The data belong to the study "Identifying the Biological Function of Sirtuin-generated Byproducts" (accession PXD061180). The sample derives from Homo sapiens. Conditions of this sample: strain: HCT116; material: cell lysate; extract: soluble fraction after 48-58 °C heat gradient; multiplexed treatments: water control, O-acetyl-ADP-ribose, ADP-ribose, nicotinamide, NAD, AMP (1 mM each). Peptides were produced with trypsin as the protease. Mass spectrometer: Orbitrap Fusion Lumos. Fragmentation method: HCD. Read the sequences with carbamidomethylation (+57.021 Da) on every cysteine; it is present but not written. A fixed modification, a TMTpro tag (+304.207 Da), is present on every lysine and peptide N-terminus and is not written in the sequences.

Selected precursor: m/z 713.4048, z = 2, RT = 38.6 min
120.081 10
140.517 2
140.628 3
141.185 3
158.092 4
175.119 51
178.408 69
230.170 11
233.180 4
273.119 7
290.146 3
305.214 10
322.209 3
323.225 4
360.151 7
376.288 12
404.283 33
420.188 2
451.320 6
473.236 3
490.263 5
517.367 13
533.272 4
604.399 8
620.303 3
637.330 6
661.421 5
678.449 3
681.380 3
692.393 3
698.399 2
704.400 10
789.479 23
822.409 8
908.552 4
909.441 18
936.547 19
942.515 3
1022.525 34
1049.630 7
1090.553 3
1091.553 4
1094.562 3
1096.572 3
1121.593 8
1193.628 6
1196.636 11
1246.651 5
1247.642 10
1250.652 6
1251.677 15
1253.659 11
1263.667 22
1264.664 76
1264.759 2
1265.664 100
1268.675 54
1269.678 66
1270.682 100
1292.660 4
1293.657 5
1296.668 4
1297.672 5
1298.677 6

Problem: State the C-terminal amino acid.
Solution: Arginine (R).

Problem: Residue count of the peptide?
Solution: Residues: 10.

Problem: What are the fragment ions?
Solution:
mz,ion
120.081,F immonium
158.092,y1-17
175.119,y1
273.119,y2-17
290.146,y2
305.214,intact tag
360.151,y3-17
376.288,a1
404.283,b1
420.188,internal SGQF
473.236,y4-17
490.263,y4
517.367,b2
604.399,b3
620.303,y5-17
637.330,y5
661.421,b4
704.400,p-18^2
789.479,b5
822.409,y7
908.552,a6
909.441,y8
936.547,b6
1022.525,y9
1049.630,b7

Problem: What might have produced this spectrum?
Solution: VISGQFLSDR
Confidence: 0.99